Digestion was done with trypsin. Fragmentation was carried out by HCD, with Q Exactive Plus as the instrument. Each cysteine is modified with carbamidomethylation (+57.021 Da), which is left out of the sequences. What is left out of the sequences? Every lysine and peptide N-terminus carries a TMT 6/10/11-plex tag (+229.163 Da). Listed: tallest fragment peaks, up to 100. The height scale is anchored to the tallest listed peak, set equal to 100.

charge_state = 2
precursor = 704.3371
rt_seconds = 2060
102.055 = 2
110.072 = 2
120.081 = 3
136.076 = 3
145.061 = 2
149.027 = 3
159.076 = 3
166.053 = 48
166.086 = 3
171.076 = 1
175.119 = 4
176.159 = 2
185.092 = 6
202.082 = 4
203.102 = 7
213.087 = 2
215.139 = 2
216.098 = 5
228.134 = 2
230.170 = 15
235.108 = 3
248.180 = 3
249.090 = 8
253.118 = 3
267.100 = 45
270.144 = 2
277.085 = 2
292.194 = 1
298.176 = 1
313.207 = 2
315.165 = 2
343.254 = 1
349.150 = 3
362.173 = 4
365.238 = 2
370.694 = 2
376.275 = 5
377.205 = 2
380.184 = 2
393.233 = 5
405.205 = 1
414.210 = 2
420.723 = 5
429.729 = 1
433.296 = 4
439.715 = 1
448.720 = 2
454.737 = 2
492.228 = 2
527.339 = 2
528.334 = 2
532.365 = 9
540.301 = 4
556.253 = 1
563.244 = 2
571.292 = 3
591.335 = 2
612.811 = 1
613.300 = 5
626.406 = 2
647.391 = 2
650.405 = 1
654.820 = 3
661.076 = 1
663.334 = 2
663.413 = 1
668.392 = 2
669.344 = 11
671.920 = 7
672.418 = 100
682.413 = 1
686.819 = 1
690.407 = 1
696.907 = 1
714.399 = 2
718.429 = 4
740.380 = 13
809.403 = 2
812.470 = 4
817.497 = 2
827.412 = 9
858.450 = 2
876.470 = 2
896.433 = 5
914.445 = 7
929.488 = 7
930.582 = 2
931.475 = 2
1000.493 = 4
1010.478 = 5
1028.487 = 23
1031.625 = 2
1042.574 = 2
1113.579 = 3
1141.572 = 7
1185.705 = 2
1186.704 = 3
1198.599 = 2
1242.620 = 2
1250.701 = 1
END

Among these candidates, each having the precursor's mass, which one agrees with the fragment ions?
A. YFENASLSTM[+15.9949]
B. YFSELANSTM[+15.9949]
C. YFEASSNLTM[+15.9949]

C
Looking at matched b and y ions, we get 7 for A, 6 for B and 12 for C.

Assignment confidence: confident
Fragment annotation: 166.053 = y1, 267.100 = y2, 1028.487 = b7, 230.170 = whole tag, 740.380 = b4, 669.344 = b3, 827.412 = b5, 249.090 = y2-H2O, 1141.572 = b8, 203.102 = y2-CH4SO, 914.445 = b6, 393.233 = b1, 896.433 = b6-H2O, 1010.478 = b7-H2O, 540.301 = b2, 1000.493 = a7, 362.173 = y3-H2O, 136.076 = imm. Y, 1113.579 = a8, 120.081 = imm. F, 809.403 = b5-H2O, 380.184 = y3, 365.238 = a1, 315.165 = internal-SNL, 102.055 = imm. E, 1242.620 = b9, 563.244 = y5-H2O